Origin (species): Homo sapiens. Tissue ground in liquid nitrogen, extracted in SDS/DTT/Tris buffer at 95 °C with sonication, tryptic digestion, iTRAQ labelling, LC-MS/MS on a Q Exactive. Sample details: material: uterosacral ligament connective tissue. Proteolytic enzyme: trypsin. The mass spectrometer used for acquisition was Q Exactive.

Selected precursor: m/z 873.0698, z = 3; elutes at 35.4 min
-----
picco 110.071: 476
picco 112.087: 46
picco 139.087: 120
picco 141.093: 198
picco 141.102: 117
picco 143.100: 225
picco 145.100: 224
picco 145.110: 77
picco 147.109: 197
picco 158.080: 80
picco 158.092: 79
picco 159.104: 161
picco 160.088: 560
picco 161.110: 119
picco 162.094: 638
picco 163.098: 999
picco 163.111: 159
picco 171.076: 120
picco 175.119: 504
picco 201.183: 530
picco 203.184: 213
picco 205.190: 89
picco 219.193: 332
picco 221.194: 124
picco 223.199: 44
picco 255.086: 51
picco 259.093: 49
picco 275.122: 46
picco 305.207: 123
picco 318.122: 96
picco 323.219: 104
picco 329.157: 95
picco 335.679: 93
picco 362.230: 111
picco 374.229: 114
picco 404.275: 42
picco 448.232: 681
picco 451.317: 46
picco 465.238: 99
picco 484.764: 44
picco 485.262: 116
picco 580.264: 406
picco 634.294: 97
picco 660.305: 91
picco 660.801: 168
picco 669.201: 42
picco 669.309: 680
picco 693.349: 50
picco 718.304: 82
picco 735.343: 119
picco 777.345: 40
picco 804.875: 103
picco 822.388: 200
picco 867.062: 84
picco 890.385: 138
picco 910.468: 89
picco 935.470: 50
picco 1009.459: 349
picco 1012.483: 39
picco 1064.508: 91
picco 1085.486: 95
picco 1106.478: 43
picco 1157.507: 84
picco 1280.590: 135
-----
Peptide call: [+304.2054]-C[+57.0215]DLELETN[+0.9840]GRDHHTADLC[+57.0215]R
Probability: 98%
Modifications: an iTRAQ 8-plex tag on the N-terminus, carbamidomethylation on C1, deamidation on N8 and carbamidomethylation on C18; Molecular formula: C98[13C]7H169N34[15N]O39S2; Theoretical neutral mass: 2616.1964 Da; Matched intensity: 44%; Bond coverage: 12 of 18; Protein match: Protein-glutamine gamma-glutamyltransferase 2 (TGM2, P21980); Protein positions: 10-28; Observed mass: 2616.188 Da; Stretches of unproven order: T7-N8, G9-D11, A15-D16, L17-C18
Labelled peaks:
-----
picco 110.071: 476 "imm(H)"
picco 112.087: 46 "imm(R-NH3)"
picco 139.087: 120 "unknown"
picco 141.093: 198 "unknown"
picco 141.102: 117 "unknown"
picco 143.100: 225 "unknown"
picco 145.100: 224 "unknown"
picco 145.110: 77 "unknown"
picco 147.109: 197 "unknown"
picco 158.080: 80 "unknown"
picco 158.092: 79 "y1-NH3+"
picco 159.104: 161 "unknown"
picco 160.088: 560 "unknown"
picco 161.110: 119 "unknown"
picco 162.094: 638 "unknown"
picco 163.098: 999 "unknown"
picco 163.111: 159 "unknown"
picco 171.076: 120 "unknown"
picco 175.119: 504 "y1+"
picco 201.183: 530 "unknown"
picco 203.184: 213 "unknown"
picco 205.190: 89 "unknown"
picco 219.193: 332 "unknown"
picco 221.194: 124 "unknown"
picco 223.199: 44 "unknown"
picco 255.086: 51 "unknown"
picco 259.093: 49 "unknown"
picco 275.122: 46 "internal-HH"
picco 305.207: 123 "unknown"
picco 318.122: 96 "y2-NH3+"
picco 323.219: 104 "unknown"
picco 329.157: 95 "internal-N[+0.9840]GR"
picco 335.679: 93 "unknown"
picco 362.230: 111 "unknown"
picco 374.229: 114 "unknown"
picco 404.275: 42 "unknown"
picco 448.232: 681 "y3+"
picco 451.317: 46 "unknown"
picco 465.238: 99 "b1+"
picco 484.764: 44 "unknown"
picco 485.262: 116 "internal-LELE"
picco 580.264: 406 "b2+"
picco 634.294: 97 "y5+"
picco 660.305: 91 "y11-H2O++"
picco 660.801: 168 "y11-NH3++"
picco 669.201: 42 "unknown"
picco 669.309: 680 "y11++"
picco 693.349: 50 "b3+"
picco 718.304: 82 "y12-NH3++"
picco 735.343: 119 "y6+"
picco 777.345: 40 "y13++"
picco 804.875: 103 "b11++"
picco 822.388: 200 "b4+"
picco 867.062: 84 "prec-H2O+++"
picco 890.385: 138 "unknown"
picco 910.468: 89 "unknown"
picco 935.470: 50 "b5+"
picco 1009.459: 349 "y8+"
picco 1012.483: 39 "unknown"
picco 1064.508: 91 "b6+"
picco 1085.486: 95 "b16++"
picco 1106.478: 43 "y9-H2O+"
picco 1157.507: 84 "unknown"
picco 1280.590: 135 "b8+"
-----